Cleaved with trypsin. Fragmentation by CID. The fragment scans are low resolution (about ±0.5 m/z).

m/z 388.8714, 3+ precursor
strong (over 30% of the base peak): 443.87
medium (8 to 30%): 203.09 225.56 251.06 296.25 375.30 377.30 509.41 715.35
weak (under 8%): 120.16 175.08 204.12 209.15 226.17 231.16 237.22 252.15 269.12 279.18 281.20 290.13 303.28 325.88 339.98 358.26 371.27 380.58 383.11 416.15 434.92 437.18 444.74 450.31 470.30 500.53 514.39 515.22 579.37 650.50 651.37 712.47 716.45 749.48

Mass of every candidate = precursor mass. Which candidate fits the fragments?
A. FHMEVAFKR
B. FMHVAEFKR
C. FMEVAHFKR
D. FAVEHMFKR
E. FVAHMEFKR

B - FMHVAEFKR. b and y ions matched: 10 for A, 17 for B, 9 for C, 7 for D and 9 for E.

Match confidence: high, 99%
Peak annotations: 175.08 y1+, 225.56 y3++, 251.06 a2+, 279.18 b2+, 296.25 y7+++, 303.28 y2+, 325.88 y5++, 339.98 y8+++, 375.30 y6++, 416.15 b3+, 443.87 y7++, 450.31 y3+, 509.41 y8++, 515.22 b4+, 579.37 y4+, 650.50 y5+, 651.37 y5+ M+1, 715.35 b6+, 716.45 b6+ M+1, 749.48 y6+